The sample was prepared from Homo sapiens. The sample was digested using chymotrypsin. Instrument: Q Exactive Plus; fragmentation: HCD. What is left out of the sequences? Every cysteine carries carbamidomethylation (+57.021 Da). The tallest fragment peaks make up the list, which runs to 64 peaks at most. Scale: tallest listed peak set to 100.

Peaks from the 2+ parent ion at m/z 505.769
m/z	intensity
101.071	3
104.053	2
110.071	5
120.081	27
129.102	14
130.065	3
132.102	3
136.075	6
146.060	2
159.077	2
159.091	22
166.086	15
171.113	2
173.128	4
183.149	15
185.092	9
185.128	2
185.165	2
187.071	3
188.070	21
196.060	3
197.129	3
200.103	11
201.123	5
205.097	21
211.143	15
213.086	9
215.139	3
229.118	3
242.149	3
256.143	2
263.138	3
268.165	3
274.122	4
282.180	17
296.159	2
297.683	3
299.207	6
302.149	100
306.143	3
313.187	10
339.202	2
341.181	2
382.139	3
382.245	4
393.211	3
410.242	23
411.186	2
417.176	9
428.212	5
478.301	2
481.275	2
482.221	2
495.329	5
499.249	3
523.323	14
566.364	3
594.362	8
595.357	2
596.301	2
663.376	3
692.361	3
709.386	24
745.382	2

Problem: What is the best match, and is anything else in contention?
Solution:
- PLAQLADPW: near certain, 99%

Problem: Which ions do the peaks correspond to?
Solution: 302.149 [y2] | 709.386 [b7] | 410.242 [b4] | 159.091 [immonium W] | 205.097 [y1] | 282.180 [b3] | 211.143 [b2] | 183.149 [a2] | 523.323 [b5] | 200.103 [internal AQ] | 313.187 [internal LAQ] | 213.086 [internal DP] | 185.092 [internal DP-CO] | 417.176 [y3] | 594.362 [b6] | 428.212 [internal QLAD] | 495.329 [a5] | 382.245 [a4] | 187.071 [internal AD] | 692.361 [b7-NH3] | 393.211 [b4-NH3] | 101.071 [immonium Q] | 242.149 [internal QL] | 566.364 [a6] | 159.077 [internal AD-CO] | 185.128 [internal LA]